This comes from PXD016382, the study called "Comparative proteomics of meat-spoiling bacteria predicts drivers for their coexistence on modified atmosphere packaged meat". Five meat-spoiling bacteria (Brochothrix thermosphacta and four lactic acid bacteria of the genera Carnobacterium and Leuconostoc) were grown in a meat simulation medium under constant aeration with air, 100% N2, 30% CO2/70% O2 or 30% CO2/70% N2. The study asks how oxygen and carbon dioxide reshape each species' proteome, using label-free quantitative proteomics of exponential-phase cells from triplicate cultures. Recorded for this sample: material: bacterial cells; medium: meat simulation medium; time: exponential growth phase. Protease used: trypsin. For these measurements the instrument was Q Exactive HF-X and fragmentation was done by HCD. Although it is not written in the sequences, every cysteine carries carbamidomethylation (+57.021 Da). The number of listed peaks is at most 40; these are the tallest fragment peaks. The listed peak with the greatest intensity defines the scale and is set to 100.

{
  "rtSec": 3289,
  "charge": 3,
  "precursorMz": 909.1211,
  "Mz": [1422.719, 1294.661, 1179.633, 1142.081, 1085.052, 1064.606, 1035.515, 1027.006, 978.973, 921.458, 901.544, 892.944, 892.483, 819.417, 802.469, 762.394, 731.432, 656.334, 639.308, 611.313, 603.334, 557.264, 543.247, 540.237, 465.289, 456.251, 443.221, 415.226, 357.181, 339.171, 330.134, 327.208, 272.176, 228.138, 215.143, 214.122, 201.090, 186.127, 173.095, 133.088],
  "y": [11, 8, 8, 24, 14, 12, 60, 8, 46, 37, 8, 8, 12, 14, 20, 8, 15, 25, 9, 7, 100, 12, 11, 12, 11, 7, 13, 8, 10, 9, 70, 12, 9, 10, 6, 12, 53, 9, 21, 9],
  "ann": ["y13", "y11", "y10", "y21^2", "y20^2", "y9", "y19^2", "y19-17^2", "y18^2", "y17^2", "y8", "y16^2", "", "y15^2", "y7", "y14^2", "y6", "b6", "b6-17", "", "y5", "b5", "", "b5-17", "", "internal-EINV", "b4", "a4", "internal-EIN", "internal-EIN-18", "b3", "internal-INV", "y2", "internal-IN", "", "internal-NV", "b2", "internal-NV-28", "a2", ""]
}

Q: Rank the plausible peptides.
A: AEEINVIDGFNTGADDYVAKPFSPR
Certainty: 99%

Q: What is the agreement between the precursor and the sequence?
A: m/z calculated: 909.1083. Resulting error: +14.1 ppm.

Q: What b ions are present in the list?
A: b2, b3, b4, b5 and b6.

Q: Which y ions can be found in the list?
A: y2, y5, y6, y7, y8, y9, y10, y11, y13, y14, y15, y16, y17, y18, y19, y20 and y21.